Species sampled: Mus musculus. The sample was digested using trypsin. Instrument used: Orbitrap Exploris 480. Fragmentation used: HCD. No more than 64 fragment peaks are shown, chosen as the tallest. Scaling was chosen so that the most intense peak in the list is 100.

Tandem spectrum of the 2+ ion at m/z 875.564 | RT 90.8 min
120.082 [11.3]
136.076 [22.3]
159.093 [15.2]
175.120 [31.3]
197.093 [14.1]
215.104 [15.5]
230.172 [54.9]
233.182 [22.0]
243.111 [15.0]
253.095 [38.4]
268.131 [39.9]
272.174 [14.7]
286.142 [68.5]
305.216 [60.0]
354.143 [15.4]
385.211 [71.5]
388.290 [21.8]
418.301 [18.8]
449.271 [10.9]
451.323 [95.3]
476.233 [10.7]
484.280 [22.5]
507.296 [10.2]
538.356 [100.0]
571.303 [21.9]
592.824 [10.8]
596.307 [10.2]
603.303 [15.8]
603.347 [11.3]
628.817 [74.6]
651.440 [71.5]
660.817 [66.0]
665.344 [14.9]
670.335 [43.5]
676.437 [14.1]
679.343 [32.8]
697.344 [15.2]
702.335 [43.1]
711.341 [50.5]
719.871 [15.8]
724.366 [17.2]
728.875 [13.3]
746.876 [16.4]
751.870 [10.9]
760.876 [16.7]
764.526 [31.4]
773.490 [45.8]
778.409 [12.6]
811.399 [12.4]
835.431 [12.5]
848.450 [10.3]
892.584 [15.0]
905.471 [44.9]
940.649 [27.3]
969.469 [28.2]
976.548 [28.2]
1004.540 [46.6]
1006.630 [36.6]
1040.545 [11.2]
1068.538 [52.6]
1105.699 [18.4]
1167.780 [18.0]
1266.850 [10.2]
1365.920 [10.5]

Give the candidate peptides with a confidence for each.
1. [Acetyl]-ATAVVVNIGK[TMTpro]K[TMTpro] (confidence 99%)

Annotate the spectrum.
- 451.323: y1+
- 940.649: y3+
- 1167.780: y5+
- 1266.850: y6+
- 1365.920: y7+
- 215.104: b2+
- 286.142: b3+
- 385.211: b4+
- 484.280: b5+
- 197.093: b2-H2O+
- 268.131: b3-H2O+
- 305.216: intact tag